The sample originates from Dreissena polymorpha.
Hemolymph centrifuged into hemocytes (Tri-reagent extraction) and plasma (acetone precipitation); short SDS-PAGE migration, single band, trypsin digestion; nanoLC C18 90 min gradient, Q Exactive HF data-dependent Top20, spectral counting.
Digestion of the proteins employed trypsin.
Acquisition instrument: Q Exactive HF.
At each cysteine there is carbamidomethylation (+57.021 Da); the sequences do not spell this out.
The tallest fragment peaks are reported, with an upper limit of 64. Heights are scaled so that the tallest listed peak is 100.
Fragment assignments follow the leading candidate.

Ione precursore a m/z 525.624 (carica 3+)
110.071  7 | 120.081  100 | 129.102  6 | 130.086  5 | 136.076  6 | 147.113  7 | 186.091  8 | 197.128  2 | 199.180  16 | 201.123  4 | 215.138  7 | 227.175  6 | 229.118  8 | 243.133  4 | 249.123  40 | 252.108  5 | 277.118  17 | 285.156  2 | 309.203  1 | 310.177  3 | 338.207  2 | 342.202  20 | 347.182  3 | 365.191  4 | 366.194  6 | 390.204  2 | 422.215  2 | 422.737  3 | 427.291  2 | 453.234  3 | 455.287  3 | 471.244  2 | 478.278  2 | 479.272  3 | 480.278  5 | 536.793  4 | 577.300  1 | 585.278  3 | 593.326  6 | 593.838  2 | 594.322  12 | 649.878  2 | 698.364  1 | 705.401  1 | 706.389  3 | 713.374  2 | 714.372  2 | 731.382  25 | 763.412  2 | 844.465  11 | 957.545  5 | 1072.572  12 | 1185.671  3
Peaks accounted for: y1 +K = 147.113, y2 +Y = 310.177, y4 +LG = 480.278, y5 +N = 594.322, y6 +H = 731.382, y6^2 = 366.194, y7^2 +I = 422.737, y8 +L = 957.545, y8^2 = 479.272, y9 +D = 1072.572, y9^2 = 536.793, y10 +L = 1185.671, y10^2 = 593.326, y11^2 +L = 649.878, b2 +FE = 277.118, b3 +L = 390.204, b7 = 844.465, y1-H2O = 129.102, y1-NH3 = 130.086, y5-NH3 = 577.300, y12-H2O^2 = 705.401, b6-H2O = 713.374, a2 = 249.123, int(LL-CO) = 199.180, int(LD-CO) = 201.123, int(EL-CO) = 215.138, int(LL) = 227.175, int(LD) = 229.118, int(EL) = 243.133, int(HN) = 252.108, int(NLG) = 285.156, int(LLD) = 342.202, int(IHN) = 365.191, int(HNLG) = 422.215, int(LLDL) = 455.287, int(ELLD) = 471.244, int(LIHN) = 478.278, imm(H) = 110.071, imm(F) = 120.081, imm(Y) = 136.076
Proposed peptide: FELLDLIHNLGYK (prob. 99%)
Modified residues: none | Elemental formula: C75H115N17O20 | Intensity explained: 92% | Cleavages seen: 10 of 12